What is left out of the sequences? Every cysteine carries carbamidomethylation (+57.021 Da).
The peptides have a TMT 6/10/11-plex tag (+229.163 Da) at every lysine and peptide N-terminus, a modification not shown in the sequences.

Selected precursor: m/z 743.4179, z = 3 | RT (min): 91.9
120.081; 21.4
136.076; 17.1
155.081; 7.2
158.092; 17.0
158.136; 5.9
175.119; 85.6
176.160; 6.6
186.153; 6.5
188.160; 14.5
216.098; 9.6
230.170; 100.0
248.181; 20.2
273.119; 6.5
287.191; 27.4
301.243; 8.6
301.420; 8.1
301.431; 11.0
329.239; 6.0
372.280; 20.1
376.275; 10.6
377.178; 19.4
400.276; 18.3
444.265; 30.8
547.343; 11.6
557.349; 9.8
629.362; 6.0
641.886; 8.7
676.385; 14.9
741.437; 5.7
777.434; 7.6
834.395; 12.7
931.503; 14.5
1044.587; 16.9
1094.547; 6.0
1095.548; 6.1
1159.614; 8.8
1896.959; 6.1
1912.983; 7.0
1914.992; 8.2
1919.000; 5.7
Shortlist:
#1 GIFETKFLSQIESDR [99%]
Molecular formula: C95[13C]8H164N22[15N]2O30; Intensity explained: 61%; Cleavages seen: 10 of 14; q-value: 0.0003; Measured neutral mass: 2227.232 Da; Stretches of unproven order: F7-L8, Q10-E12, S13-D14
Peak annotations: 120.081 -> F immonium | 158.092 -> y(1)-NH3 | 175.119 -> y(1) | 216.098 -> int SQ | 230.170 -> intact tag | 273.119 -> y(2)-NH3 | 287.191 -> b(1) | 372.280 -> a(2) | 377.178 -> y(3) | 400.276 -> b(2) | 547.343 -> b(3) | 676.385 -> b(4) | 741.437 -> b(9)^2+ | 777.434 -> b(5) | 834.395 -> y(7) | 1094.547 -> y(9) | 1095.548 -> y(9) 13C

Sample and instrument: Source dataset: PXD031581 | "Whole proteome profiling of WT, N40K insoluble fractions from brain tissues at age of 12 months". Organism: Mus musculus. The digesting enzyme was trypsin. Fragmentation: HCD; instrument: Q Exactive HF.